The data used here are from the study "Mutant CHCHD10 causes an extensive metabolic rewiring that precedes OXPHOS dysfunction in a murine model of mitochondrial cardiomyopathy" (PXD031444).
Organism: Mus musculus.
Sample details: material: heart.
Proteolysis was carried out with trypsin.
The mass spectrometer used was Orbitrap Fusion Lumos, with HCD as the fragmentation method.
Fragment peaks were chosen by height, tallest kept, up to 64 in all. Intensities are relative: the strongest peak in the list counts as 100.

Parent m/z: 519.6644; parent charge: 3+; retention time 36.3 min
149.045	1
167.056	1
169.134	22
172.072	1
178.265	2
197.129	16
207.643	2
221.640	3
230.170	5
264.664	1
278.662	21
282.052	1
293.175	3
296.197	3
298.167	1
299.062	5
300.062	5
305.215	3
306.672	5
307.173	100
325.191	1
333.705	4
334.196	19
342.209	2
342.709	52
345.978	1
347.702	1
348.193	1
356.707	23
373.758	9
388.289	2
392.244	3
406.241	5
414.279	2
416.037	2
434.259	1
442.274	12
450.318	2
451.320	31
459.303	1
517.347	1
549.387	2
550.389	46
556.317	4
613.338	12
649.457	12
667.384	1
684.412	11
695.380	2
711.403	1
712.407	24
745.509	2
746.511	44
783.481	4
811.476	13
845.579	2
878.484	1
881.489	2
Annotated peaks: {"169.134": "internal VP-CO", "172.072": "internal NG", "197.129": "internal VP", "221.640": "b1²⁺", "278.662": "b2²⁺", "296.197": "internal VVP", "298.167": "b3-H2O²⁺", "305.215": "tag ion", "307.173": "b3²⁺", "347.702": "b4-H2O²⁺", "348.193": "b4-NH3²⁺", "356.707": "b4²⁺", "373.758": "y4²⁺", "406.241": "b5²⁺", "414.279": "a1", "442.274": "b1", "451.320": "y1", "550.389": "y2", "556.317": "b2", "613.338": "b3", "649.457": "y3", "684.412": "a4", "695.380": "b4-NH3", "712.407": "b4", "746.511": "y4", "783.481": "a5", "811.476": "b5", "845.579": "y5"}
Top candidate: [TMTpro]-HNGVVPVVK[TMTpro], probability 0.99
Modified residues: a TMTpro tag on the N-terminus and a TMTpro tag on K9; Chemical formula: C59[13C]14H123N15[15N]4O17; Error: +1.2 ppm; Explained intensity: 76%; Cleavages seen: 8 of 8; From protein: Leucine--tRNA ligase, cytoplasmic (Lars1, Q8BMJ2); Position in protein: 344-352; Order taken from the database: none